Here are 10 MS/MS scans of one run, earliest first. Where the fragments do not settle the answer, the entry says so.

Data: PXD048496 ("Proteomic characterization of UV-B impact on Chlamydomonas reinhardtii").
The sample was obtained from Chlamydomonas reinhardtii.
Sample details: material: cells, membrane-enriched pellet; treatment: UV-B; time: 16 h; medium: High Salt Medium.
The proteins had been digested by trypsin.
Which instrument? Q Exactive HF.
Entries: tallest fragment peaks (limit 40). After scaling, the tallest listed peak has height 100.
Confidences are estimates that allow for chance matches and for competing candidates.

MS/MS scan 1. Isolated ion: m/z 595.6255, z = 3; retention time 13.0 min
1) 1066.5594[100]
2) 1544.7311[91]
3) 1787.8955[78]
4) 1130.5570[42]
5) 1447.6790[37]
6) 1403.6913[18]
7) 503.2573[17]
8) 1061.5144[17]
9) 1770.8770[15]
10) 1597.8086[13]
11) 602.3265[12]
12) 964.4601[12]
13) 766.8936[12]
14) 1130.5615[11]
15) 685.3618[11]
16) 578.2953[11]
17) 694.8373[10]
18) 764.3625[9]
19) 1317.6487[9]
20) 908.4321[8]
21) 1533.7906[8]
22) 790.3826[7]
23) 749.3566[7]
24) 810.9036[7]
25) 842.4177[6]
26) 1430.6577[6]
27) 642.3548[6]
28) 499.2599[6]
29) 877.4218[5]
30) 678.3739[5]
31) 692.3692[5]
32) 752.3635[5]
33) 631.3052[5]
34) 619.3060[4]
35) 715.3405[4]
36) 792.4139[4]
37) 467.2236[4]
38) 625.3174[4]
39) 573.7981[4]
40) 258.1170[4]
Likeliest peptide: TSSLEHPGVQM(ox)VAQER
Certainty: 0.90
Mass error: +1.3 ppm; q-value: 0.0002; Species: Chlamydomonas reinhardtii
Labelled peaks: [(503.2573, "y4"), (602.3265, "y5"), (625.3174, "y11-H2O^2+"), (685.3618, "y6-CH4SO"), (749.3566, "y6"), (752.3635, "b7"), (790.3826, "y14-NH3^2+"), (842.4177, "y15^2+"), (877.4218, "y7"), (908.4321, "b9"), (1066.5594, "y10-CH4SO"), (1130.5615, "y10")]

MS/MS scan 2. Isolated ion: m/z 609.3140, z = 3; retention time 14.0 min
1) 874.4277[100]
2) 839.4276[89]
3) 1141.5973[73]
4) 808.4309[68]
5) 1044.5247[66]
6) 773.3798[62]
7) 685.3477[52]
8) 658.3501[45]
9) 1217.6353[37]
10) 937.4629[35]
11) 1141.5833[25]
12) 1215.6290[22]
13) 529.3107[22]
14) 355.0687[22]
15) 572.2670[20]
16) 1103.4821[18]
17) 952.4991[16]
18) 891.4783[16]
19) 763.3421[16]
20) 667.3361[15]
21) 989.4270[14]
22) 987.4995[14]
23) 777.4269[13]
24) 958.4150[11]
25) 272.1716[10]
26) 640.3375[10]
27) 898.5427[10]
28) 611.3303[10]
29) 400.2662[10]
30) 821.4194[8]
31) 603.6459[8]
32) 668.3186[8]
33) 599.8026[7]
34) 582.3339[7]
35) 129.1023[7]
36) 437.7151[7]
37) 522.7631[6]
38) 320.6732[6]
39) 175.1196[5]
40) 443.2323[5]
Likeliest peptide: KGEQELPGLTDEEKPR
Certainty: 0.99
Mass error: -0.9 ppm; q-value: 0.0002; Species: Chlamydomonas reinhardtii
Labelled peaks: [(175.1196, "y1"), (272.1716, "y2"), (320.6732, "y5-H2O^2+"), (400.2662, "y3"), (437.7151, "y7^2+"), (443.2323, "b4"), (522.7631, "y9^2+"), (529.3107, "y4"), (572.2670, "b5"), (603.6459, "p-NH3^3+"), (640.3375, "y5-H2O"), (658.3501, "y5"), (667.3361, "b6-H2O"), (668.3186, "b6-NH3"), (685.3477, "b6"), (773.3798, "y6"), (821.4194, "b8-H2O"), (839.4276, "b8"), (874.4277, "y7"), (952.4991, "b9"), (987.4995, "y8"), (1044.5247, "y9"), (1141.5833, "y10")]

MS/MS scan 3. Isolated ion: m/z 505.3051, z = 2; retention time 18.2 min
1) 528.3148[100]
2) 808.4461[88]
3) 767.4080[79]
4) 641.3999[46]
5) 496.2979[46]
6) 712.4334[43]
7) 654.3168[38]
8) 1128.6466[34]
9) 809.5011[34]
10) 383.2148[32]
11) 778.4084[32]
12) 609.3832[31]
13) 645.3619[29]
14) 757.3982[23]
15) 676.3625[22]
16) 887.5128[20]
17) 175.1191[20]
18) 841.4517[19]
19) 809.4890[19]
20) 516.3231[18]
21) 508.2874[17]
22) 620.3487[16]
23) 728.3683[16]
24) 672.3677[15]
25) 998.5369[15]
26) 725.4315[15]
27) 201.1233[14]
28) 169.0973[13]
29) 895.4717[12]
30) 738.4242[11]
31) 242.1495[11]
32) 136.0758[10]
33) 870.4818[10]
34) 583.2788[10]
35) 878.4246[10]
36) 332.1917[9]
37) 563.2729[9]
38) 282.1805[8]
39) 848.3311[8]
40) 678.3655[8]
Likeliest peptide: VTPALPVAGGK
Certainty: 0.99
Mass error: -1.1 ppm; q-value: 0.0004
Labelled peaks: [(201.1233, "b2"), (282.1805, "PAL internal"), (332.1917, "y4"), (496.2979, "p-H2O^2+"), (528.3148, "y6"), (641.3999, "y7"), (712.4334, "y8"), (809.4890, "y9")]

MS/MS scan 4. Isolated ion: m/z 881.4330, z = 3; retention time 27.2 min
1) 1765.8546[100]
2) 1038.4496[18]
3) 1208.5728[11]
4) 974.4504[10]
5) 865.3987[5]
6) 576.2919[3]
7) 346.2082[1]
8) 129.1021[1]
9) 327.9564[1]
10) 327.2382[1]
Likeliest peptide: VKVVAGFAENQQYGLGGNSM(ox)TEAQK
Certainty: 0.60
Labelled peaks: [(129.1021, "y1-H2O"), (327.2382, "b3"), (346.2082, "y3"), (576.2919, "y5"), (974.4504, "y10-CH4SO"), (1038.4496, "y10")]

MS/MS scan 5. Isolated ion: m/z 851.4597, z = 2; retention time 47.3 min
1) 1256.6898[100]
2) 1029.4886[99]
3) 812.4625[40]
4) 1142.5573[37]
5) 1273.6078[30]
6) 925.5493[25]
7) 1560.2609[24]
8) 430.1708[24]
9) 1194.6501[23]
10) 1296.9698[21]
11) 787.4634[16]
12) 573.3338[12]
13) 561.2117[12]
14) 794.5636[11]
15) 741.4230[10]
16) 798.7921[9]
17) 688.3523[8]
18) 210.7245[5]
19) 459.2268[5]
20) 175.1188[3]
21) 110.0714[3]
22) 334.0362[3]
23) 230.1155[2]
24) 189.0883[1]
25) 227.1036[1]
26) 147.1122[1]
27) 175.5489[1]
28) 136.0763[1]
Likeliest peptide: STVGTPAYIAPEVLQR
Certainty: 0.90
Mass error: -2.9 ppm; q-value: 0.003; Species: Chlamydomonas reinhardtii
Labelled peaks: [(136.0763, "imm Y"), (175.1188, "y1"), (189.0883, "b2"), (741.4230, "y6"), (812.4625, "y7"), (925.5493, "y8"), (1256.6898, "y11")]

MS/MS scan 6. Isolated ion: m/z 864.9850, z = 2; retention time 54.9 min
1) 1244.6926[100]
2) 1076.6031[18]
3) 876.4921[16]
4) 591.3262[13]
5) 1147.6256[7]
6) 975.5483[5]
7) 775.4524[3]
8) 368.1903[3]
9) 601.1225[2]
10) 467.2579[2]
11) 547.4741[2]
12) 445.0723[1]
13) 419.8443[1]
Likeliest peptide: VAVGGTPATVTAIPFATR
Certainty: 0.90
Mass error: -0.9 ppm; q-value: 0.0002; Species: Chlamydomonas reinhardtii
Labelled peaks: [(467.2579, "b6-H2O"), (591.3262, "y5"), (775.4524, "y7"), (876.4921, "y8"), (975.5483, "y9"), (1076.6031, "y10"), (1147.6256, "y11"), (1244.6926, "y12")]

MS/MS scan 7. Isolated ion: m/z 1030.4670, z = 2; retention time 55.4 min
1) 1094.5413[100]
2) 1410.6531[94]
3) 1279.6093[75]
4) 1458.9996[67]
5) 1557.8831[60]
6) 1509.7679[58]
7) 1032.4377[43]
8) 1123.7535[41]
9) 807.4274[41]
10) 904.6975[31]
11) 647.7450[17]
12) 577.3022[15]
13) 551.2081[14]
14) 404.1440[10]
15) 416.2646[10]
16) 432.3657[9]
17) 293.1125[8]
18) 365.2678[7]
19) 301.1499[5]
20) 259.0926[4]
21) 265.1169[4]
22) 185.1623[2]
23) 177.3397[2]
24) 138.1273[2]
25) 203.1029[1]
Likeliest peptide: EYEEVMGQTADLYDLQR
Certainty: 0.90
Mass error: -0.5 ppm; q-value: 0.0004
Labelled peaks: [(259.0926, "EE internal"), (265.1169, "a2"), (293.1125, "b2"), (301.1499, "QTA internal"), (404.1440, "b3-H2O"), (416.2646, "y3"), (551.2081, "b4"), (807.4274, "y6"), (1094.5413, "y9"), (1279.6093, "y11"), (1410.6531, "y12")]

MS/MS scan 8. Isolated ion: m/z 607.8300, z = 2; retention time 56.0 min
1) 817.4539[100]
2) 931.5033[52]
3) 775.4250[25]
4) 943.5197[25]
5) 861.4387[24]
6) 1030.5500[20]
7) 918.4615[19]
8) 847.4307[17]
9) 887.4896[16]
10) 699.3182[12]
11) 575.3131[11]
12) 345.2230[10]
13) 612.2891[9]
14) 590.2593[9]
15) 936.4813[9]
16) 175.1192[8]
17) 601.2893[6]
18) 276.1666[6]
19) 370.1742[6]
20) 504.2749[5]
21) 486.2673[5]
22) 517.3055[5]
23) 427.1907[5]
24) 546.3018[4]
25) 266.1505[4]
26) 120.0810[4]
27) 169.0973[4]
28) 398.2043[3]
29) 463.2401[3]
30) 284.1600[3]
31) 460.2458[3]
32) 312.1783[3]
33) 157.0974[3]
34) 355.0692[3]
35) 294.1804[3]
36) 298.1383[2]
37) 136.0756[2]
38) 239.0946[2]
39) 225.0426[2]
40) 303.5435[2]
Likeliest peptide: SPVNPIFDLGR
Certainty: 0.99
Mass error: -0.1 ppm; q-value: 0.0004; Species: Chlamydomonas reinhardtii
Labelled peaks: [(120.0810, "imm F"), (157.0974, "a2"), (175.1192, "y1"), (266.1505, "b3-H2O"), (284.1600, "b3"), (345.2230, "y3"), (398.2043, "b4"), (460.2458, "y4"), (817.4539, "y7"), (931.5033, "y8"), (1030.5500, "y9")]

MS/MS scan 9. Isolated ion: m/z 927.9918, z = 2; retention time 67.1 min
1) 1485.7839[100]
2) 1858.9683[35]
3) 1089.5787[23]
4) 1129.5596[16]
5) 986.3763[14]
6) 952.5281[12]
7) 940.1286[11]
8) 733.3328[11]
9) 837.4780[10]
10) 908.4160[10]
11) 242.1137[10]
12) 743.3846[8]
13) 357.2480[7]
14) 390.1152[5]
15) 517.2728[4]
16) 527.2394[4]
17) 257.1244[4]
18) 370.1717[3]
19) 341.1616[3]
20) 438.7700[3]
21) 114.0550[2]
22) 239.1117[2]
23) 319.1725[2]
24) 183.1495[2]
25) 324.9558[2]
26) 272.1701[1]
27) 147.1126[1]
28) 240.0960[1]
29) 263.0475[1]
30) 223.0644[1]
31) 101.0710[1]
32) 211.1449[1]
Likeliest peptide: (ac)-AQQPVTVHDLYGFPIK
Certainty: 0.99
Mass error: +0.8 ppm; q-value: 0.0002; Species: Chlamydomonas reinhardtii
Labelled peaks: [(101.0710, "imm Q"), (114.0550, "b1"), (147.1126, "y1"), (183.1495, "PI-CO internal"), (211.1449, "PI internal"), (242.1137, "b2"), (257.1244, "QQ internal"), (357.2480, "y3"), (370.1717, "b3"), (837.4780, "y7"), (952.5281, "y8"), (1089.5787, "y9"), (1485.7839, "y13")]

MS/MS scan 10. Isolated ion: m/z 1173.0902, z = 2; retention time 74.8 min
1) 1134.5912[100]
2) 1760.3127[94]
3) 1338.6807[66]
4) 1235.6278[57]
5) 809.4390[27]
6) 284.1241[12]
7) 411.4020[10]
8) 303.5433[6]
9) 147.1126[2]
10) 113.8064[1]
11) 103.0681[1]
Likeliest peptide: IEDGPEGPTITTPLDGTIYDLK
Certainty: 0.60
Labelled peaks: [(147.1126, "y1"), (284.1241, "GPE internal"), (809.4390, "y7"), (1134.5912, "y10"), (1235.6278, "y11")]